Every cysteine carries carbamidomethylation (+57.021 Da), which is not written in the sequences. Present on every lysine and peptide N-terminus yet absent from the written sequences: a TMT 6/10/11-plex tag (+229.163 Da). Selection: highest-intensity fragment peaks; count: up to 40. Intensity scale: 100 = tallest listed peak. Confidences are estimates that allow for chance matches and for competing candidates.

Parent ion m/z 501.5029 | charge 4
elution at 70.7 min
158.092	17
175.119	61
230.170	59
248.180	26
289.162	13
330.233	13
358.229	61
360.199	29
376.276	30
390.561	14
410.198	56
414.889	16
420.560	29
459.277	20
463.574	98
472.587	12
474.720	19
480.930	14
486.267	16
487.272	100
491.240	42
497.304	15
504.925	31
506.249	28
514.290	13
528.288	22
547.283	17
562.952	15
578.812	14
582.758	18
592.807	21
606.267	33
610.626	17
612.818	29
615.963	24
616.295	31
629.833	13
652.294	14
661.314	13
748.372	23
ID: QEPVRSEEGRDMANR (0.99)
PTMs: only the fixed ones | Chemical formula: C77[13C]4H136N27[15N]O29S | Monoisotopic mass: 2001.9853 Da | Explained intensity: 60% | Cleavages seen: 10 of 14 | Protein match: Rho-related GTP-binding protein RhoC (RHOC, P08134) | Residues: 136-150 | Organism: Homo sapiens
Fragment ions:
158.092	17 = y1-NH3
175.119	61 = y1
230.170	59 = cleaved tag
248.180	26 = none
289.162	13 = y2
330.233	13 = a1
358.229	61 = b1
360.199	29 = y3
376.276	30 = none
390.561	14 = none
410.198	56 = y7 2+
414.889	16 = none
420.560	29 = none
459.277	20 = a2
463.574	98 = none
472.587	12 = none
474.720	19 = y8 2+
480.930	14 = none
486.267	16 = none
487.272	100 = b2
491.240	42 = y4
497.304	15 = none
504.925	31 = b11 3+
506.249	28 = y13 3+
514.290	13 = none
528.288	22 = b7 2+
547.283	17 = none
562.952	15 = none
578.812	14 = none
582.758	18 = y10 2+
592.807	21 = b8 2+
606.267	33 = y5
610.626	17 = none
612.818	29 = none
615.963	24 = none
616.295	31 = none
629.833	13 = none
652.294	14 = y11-NH3 2+
661.314	13 = none
748.372	23 = b11-NH3 2+

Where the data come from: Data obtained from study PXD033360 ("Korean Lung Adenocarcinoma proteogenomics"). Organism: Homo sapiens. Sample details: material: lung tissue; clinical group: never-smoker lung adenocarcinoma without EGFR or ALK alteration; extract: tryptic peptides, high-pH reversed-phase fraction, global proteome; fraction: 1. enzyme=trypsin. Precursors were fragmented using HCD; instrument: Q Exactive.